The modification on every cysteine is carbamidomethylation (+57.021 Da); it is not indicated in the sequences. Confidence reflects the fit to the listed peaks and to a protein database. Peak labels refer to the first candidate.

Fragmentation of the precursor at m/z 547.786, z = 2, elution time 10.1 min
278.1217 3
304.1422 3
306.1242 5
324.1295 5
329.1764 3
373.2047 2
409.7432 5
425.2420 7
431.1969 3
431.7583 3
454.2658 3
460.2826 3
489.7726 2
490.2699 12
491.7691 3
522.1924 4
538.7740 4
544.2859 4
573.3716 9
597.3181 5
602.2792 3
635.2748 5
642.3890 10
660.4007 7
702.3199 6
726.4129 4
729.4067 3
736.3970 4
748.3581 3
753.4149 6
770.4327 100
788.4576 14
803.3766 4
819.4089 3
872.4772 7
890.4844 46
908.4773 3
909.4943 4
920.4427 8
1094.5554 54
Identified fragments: {"b3-H2O": 306.1242, "b3": 324.1295, "y4": 460.2826, "y9 2+": 490.2699, "b5": 522.1924, "precursor-H2O 2+": 538.7740, "y5": 573.3716, "b6": 635.2748, "y6-H2O": 642.3890, "y6": 660.4007, "b7": 748.3581, "y7-H2O": 753.4149, "b8": 819.4089, "y8-H2O": 890.4844, "y8": 908.4773, "b9": 920.4427, "precursor": 1094.5554}
Candidates: {"DAHQ(-nh3)SLLATR": "more likely than not, 75%", "other": "less likely, 25%"}
Measured neutral mass: 1093.557 Da

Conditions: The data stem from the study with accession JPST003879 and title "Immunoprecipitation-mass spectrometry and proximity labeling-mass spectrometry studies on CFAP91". Species sampled: Mus musculus. The study asks which proteins interact with or lie close to the radial spoke 3 protein CFAP91 in mouse testis and sperm. Testis lysates from wild-type mice and from Cfap91 knockout mice rescued with a CFAP91-BioID2-3xFLAG transgene were immunoprecipitated with anti-FLAG. Sperm from the same genotypes were biotin-labelled and streptavidin pull-downs were analysed by LC-MS/MS. Digestion enzyme: trypsin.